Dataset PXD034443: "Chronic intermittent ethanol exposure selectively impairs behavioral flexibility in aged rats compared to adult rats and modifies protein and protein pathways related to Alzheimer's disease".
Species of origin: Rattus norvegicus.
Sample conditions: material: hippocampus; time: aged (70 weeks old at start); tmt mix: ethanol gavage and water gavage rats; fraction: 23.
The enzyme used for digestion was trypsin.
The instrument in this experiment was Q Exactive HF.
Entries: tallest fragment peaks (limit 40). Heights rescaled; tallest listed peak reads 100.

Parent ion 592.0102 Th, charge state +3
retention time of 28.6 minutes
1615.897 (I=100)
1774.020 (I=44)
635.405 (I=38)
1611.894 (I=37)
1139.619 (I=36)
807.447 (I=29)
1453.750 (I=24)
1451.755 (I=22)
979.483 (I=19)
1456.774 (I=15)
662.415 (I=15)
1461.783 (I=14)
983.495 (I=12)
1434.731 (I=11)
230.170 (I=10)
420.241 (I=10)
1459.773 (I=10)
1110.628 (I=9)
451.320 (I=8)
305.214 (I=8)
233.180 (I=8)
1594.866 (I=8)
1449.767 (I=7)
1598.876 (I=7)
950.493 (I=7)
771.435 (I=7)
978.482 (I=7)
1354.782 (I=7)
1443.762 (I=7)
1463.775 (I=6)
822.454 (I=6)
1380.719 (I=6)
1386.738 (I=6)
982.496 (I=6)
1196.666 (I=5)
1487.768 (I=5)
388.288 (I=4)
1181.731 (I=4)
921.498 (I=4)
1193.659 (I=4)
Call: [TMTpro]-DGDK[TMTpro]DPSK[TMTpro], fairly high, 85%
Theoretical neutral mass: 1773.0090 Da | Error: -0.1 ppm | Precursor neutral mass: 1773.009 Da
Marked peaks:
1615.897 (I=100) "unknown"
1774.020 (I=44) "precursor"
635.405 (I=38) "y3"
1611.894 (I=37) "unknown"
1139.619 (I=36) "b5"
807.447 (I=29) "unknown"
1453.750 (I=24) "unknown"
1451.755 (I=22) "unknown"
979.483 (I=19) "unknown"
1456.774 (I=15) "unknown"
662.415 (I=15) "unknown"
1461.783 (I=14) "unknown"
983.495 (I=12) "unknown"
1434.731 (I=11) "unknown"
230.170 (I=10) "unknown"
420.241 (I=10) "b1"
1459.773 (I=10) "unknown"
1110.628 (I=9) "unknown"
451.320 (I=8) "y1"
305.214 (I=8) "tag ion"
233.180 (I=8) "unknown"
1594.866 (I=8) "unknown"
1449.767 (I=7) "unknown"
1598.876 (I=7) "unknown"
950.493 (I=7) "unknown"
771.435 (I=7) "unknown"
978.482 (I=7) "unknown"
1354.782 (I=7) "y7"
1443.762 (I=7) "unknown"
1463.775 (I=6) "unknown"
822.454 (I=6) "unknown"
1380.719 (I=6) "unknown"
1386.738 (I=6) "unknown"
982.496 (I=6) "unknown"
1196.666 (I=5) "unknown"
1487.768 (I=5) "unknown"
388.288 (I=4) "unknown"
1181.731 (I=4) "unknown"
921.498 (I=4) "unknown"
1193.659 (I=4) "unknown"